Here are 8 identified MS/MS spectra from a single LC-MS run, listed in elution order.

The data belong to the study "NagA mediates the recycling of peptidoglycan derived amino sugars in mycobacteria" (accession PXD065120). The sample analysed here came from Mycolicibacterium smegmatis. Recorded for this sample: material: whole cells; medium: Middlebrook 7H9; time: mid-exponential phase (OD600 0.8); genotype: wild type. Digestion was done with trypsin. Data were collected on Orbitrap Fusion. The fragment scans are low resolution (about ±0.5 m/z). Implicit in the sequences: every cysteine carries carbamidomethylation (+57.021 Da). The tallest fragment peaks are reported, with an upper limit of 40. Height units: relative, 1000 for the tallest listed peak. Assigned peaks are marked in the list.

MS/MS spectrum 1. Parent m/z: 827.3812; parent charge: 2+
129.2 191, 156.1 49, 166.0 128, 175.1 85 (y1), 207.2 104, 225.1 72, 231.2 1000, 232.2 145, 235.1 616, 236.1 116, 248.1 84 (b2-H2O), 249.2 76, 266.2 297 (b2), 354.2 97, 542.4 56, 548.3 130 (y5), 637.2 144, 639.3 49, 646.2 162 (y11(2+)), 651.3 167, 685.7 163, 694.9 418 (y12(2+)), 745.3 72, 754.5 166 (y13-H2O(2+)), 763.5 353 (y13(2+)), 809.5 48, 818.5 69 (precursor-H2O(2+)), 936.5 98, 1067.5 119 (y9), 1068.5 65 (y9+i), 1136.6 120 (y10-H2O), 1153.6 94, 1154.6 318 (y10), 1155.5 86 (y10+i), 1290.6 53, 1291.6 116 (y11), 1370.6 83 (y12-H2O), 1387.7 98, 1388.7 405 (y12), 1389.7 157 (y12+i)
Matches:
- KHPHSM[Oxidation]GEWSQASR [confident, 99%]
Modifications: oxidation on M6
Elemental formula: C69H104N24O22S
Monoisotopic mass: 1652.7478 Da
Source protein: Isocitrate dehydrogenase [NADP] (MSMEG_1654, A0QSZ3)

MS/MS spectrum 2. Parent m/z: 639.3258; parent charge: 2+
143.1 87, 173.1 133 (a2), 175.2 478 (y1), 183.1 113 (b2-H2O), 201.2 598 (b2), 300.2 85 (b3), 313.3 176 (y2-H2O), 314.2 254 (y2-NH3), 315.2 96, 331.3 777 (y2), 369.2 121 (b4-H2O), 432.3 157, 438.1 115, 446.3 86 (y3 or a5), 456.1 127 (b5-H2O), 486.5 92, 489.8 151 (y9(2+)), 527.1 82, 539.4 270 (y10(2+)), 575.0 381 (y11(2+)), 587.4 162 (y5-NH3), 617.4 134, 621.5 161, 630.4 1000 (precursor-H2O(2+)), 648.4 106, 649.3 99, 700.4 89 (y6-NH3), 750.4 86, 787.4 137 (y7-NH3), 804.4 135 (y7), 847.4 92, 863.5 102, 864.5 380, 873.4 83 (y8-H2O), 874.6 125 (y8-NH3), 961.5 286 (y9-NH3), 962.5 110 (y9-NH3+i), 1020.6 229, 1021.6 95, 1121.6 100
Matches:
- EAVSSSLTGDRR [confident, 99%]
Modifications: none
Elemental formula: C50H88N18O21
Monoisotopic mass: 1276.6371 Da
Source protein: Delta-aminolevulinic acid dehydratase (hemB, A0QR20)

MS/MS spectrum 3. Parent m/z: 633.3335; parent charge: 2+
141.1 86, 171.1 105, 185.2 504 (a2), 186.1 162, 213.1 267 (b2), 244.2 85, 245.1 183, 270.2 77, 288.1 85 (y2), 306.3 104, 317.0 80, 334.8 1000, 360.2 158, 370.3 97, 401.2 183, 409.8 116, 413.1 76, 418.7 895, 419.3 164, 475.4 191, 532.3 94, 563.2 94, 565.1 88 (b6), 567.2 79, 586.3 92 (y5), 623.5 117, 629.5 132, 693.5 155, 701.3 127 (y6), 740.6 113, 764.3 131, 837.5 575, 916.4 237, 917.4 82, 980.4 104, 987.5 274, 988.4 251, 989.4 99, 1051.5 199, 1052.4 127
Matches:
- IVGGHTDSPNLR [fairly confident, 90%]
Modifications: none
Elemental formula: C53H88N18O18
Monoisotopic mass: 1264.6524 Da
Source protein: Probable M18 family aminopeptidase 2 (apeB, I7FLC6)

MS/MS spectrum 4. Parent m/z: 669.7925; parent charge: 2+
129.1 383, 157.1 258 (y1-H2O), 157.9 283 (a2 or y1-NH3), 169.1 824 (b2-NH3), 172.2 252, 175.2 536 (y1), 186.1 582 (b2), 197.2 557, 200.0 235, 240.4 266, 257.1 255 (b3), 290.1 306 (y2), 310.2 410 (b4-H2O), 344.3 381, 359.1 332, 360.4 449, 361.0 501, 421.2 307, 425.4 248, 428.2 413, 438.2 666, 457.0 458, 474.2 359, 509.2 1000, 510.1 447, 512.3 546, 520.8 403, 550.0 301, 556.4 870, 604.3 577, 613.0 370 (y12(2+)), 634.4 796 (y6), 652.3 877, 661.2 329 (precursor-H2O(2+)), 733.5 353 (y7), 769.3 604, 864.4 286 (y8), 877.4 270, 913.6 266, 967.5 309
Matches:
- NAAAM[Oxidation]MVAASDDR [fairly confident, 90%]
- NAAAMM[Oxidation]VAASDDR [doubtful, 5%]
The site of the modification is ambiguous.
Modifications: oxidation on M5
Elemental formula: C51H87N17O21S2
Monoisotopic mass: 1337.5704 Da
Source protein: Glycolate oxidase FAD-linked subunit (MSMEI_4909, I7FRG0)

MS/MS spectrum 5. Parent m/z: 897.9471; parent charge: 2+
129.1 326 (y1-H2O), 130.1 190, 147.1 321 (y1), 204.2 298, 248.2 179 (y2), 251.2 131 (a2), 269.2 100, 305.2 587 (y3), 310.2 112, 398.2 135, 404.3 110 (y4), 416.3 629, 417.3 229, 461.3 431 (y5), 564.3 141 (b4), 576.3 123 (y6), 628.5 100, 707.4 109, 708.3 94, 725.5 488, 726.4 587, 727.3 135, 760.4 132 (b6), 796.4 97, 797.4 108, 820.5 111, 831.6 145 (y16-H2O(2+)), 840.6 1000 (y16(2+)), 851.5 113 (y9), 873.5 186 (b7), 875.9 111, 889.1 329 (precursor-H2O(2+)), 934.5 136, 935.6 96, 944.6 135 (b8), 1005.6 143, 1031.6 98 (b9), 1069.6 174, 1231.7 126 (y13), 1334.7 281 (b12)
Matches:
- DYREPVLASSTDGVGTK [confident, 99%]
Modifications: none
Elemental formula: C76H123N21O29
Monoisotopic mass: 1793.8796 Da
Source protein: Phosphoribosylformylglycinamidine cyclo-ligase (purM, A0R4D8)

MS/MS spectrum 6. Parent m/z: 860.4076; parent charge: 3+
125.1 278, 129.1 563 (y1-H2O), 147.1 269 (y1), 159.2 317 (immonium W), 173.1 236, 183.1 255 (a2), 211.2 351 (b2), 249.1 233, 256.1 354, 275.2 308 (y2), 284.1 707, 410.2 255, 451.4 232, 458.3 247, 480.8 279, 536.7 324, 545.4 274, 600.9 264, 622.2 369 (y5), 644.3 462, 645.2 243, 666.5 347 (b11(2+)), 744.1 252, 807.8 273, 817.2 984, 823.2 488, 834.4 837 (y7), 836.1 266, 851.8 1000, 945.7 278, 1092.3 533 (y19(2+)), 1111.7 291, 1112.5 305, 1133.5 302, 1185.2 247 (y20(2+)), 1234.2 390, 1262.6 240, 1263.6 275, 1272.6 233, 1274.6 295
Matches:
- IPWSTEHLHTELADDPDDTMKK [fairly confident, 90%]
Modifications: none
Elemental formula: C112H171N29O39S
Monoisotopic mass: 2578.2010 Da
Source protein: Isoflavone reductase (MSMEI_6573, I7GGN7)

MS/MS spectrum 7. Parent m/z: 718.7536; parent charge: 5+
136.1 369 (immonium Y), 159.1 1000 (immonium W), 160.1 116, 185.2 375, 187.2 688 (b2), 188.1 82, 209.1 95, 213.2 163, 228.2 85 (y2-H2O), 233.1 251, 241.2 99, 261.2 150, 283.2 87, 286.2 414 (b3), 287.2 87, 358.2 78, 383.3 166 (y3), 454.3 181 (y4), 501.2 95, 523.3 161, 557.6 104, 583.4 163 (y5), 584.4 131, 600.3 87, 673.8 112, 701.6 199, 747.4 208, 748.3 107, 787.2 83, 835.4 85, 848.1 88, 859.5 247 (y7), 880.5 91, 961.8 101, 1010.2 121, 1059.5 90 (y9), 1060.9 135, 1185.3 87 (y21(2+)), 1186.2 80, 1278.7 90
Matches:
- SVVINPYFDWGVDRPPSHDYADTVIYEAHVK [fairly confident, 90%]
Modifications: none
Elemental formula: C166H237N41O49
Monoisotopic mass: 3588.7314 Da
Source protein: Glycogen debranching enzyme GlgX (glgX, I7GFV2)

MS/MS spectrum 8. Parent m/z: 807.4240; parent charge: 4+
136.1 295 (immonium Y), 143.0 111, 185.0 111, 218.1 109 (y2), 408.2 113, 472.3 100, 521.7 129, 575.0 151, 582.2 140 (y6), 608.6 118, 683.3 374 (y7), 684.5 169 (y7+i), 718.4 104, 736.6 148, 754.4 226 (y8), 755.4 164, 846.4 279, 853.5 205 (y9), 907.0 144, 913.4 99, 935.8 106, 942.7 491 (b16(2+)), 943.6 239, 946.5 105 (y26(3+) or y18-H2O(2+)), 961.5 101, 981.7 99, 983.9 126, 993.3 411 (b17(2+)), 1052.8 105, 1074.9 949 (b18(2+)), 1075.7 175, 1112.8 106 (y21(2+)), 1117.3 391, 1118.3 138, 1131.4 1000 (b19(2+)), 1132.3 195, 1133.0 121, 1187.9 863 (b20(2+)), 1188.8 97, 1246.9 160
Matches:
- FNEDDRLLSLNVVRPDTYLLVATSGGYAK [fairly confident, 90%]
Modifications: none
Elemental formula: C144H228N38O46
Monoisotopic mass: 3225.6670 Da
Source protein: DNA gyrase subunit A (gyrA, P48354)